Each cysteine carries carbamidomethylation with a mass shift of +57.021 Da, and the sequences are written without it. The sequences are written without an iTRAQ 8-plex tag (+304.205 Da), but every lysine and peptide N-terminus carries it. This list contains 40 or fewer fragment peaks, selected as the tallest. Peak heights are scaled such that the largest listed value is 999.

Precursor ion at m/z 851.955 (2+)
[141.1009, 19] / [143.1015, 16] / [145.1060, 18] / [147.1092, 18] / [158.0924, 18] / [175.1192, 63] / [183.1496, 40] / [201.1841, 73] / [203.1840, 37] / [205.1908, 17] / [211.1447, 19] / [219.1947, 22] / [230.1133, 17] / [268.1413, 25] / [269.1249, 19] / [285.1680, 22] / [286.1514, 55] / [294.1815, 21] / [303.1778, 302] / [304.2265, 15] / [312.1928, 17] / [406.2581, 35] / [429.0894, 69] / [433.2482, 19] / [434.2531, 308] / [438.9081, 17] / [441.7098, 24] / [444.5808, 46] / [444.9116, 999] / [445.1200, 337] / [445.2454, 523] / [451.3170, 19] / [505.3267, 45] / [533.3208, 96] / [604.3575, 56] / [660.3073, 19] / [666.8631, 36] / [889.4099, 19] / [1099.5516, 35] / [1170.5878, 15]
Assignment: EVAPITQGQGDQR (almost certain, 99%)
Modified residues: only the fixed ones | Molecular formula: C64[13C]7H119N22[15N]O25 | Bond coverage: 7 of 12 | Source protein: Plexin-A1 (Plxna1, A0A8I6AGW9) | Position in protein: 723-735 | Neutral mass: 1701.895 Da | Residues whose order the peaks leave open: P4-I5, T6-Q7, G8-D11
Ions assigned:
[141.1009, 19] "?" / [143.1015, 16] "?" / [145.1060, 18] "?" / [147.1092, 18] "?" / [158.0924, 18] "y1-NH3" / [175.1192, 63] "y1" / [183.1496, 40] "?" / [201.1841, 73] "?" / [203.1840, 37] "?" / [205.1908, 17] "?" / [211.1447, 19] "?" / [219.1947, 22] "?" / [230.1133, 17] "?" / [268.1413, 25] "?" / [269.1249, 19] "?" / [285.1680, 22] "y2-H2O" / [286.1514, 55] "y2-NH3" / [294.1815, 21] "PIT-H2O internal" / [303.1778, 302] "y2" / [304.2265, 15] "?" / [312.1928, 17] "PIT internal" / [406.2581, 35] "a1" / [429.0894, 69] "?" / [433.2482, 19] "?" / [434.2531, 308] "b1" / [438.9081, 17] "?" / [441.7098, 24] "?" / [444.5808, 46] "?" / [444.9116, 999] "?" / [445.1200, 337] "?" / [445.2454, 523] "?" / [451.3170, 19] "?" / [505.3267, 45] "a2" / [533.3208, 96] "b2" / [604.3575, 56] "b3" / [660.3073, 19] "y6" / [666.8631, 36] "?" / [889.4099, 19] "y8" / [1099.5516, 35] "y10" / [1170.5878, 15] "y11"

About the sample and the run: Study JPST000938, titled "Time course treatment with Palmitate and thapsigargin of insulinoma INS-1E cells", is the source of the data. Derived from Rattus rattus. Peptides were generated by digestion with trypsin. The peptide ions were fragmented by HCD; the mass spectrometer was LTQ Orbitrap Velos.